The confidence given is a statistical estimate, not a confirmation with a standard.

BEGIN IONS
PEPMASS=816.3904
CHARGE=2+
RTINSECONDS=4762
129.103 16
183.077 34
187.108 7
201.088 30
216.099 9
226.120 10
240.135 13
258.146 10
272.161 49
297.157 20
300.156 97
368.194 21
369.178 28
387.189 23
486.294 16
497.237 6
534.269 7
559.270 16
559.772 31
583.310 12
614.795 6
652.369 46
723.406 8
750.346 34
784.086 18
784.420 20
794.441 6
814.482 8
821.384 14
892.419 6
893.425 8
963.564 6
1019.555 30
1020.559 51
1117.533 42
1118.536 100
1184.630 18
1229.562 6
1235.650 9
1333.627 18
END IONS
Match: [Acetyl]-SAVSQPQAAPS[Phospho]PLEK (0.99)
Modified residues: acetylation on the N-terminus and phosphorylation on S11
Error: +3.6 ppm
Intensity explained: 65%
Protein: Actin-binding LIM protein 2 (ABLIM2, Q6H8Q1)
Position in protein: 2-16
Fragment assignments: 129.103 [y1-H2O], 183.077 [b2-H2O], 187.108 [VS internal], 201.088 [b2], 216.099 [SQ internal], 226.120 [QP internal], 240.135 [AAP internal], 258.146 [y2-H2O], 272.161 [a3], 297.157 [PQA internal], 300.156 [b3], 368.194 [PQAA internal], 369.178 [b4-H2O], 387.189 [b4], 486.294 [y4], 497.237 [b5-H2O], 559.270 [y10++], 652.369 [y6-H3PO4], 723.406 [y7-H3PO4], 750.346 [y6], 794.441 [y8-H3PO4], 821.384 [y7], 892.419 [y8], 1019.555 [y10-H3PO4], 1117.533 [y10]

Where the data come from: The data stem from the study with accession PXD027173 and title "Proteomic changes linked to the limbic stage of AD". The biological source of the sample is Homo sapiens. Protease used: trypsin. The instrument in this experiment was Q Exactive HF; ions were fragmented by HCD.